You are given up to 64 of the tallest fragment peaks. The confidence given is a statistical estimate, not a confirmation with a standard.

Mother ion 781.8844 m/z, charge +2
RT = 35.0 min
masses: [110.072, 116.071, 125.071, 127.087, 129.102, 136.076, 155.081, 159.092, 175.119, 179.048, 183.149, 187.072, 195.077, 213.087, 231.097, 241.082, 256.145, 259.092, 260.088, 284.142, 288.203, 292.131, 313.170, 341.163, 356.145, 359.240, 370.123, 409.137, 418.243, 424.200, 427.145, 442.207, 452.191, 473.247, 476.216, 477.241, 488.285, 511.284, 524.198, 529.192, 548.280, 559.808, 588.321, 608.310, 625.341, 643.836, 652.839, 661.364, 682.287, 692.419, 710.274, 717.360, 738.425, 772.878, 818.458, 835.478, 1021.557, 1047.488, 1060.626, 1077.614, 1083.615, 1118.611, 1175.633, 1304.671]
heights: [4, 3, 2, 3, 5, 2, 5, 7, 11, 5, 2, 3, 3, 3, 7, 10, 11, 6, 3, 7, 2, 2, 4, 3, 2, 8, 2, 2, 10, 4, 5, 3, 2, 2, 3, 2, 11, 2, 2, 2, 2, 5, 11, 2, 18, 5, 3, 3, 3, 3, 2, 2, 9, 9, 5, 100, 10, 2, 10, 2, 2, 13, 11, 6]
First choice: EEEGPWPLHEALR
Posterior probability: 99%
Elemental formula: C70H103N19O22; Theoretical neutral mass: 1561.7525 Da; Precursor mass error: +1.1 ppm; Share of listed intensity explained: 77%; Backbone bonds with an ion: 12 of 12; Organism: Homo sapiens; Precursor neutral mass: 1561.754 Da
Fragment matches: 110.072 = imm(H); 127.087 = internal GP-CO; 155.081 = internal GP; 159.092 = imm(W); 175.119 = y1+; 187.072 = internal EG; 231.097 = a2+; 241.082 = b2-H2O+; 259.092 = b2+; 288.203 = y2+; 341.163 = internal GPW; 359.240 = y3+; 370.123 = b3-H2O+; 418.243 = y7++; 427.145 = b4-H2O+; 488.285 = y4+; 511.284 = y8++; 524.198 = b5-H2O+; 548.280 = internal PLHEA; 559.808 = y9++; 588.321 = y10++; 608.310 = y5-NH3+; 625.341 = y5+; 643.836 = y11-H2O++; 652.839 = y11++; 661.364 = internal PLHEAL; 710.274 = b6-H2O+; 717.360 = y12++; 738.425 = y6+; 772.878 = precursor-H2O++; 818.458 = y7-NH3+; 835.478 = y7+; 1021.557 = y8+; 1118.611 = y9+; 1175.633 = y10+; 1304.671 = y11+

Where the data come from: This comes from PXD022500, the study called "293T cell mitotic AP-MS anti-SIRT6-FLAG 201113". Taxonomy: Homo sapiens. Sample conditions: strain: HEK293T; material: cells; treatment: paclitaxel (mitotic arrest); time: mitosis; medium: DMEM with 10% fetal bovine serum; extract: anti-FLAG immunoprecipitation, in-gel digest. The enzyme used for digestion was trypsin. MS instrument: Q Exactive HF | fragmentation: HCD.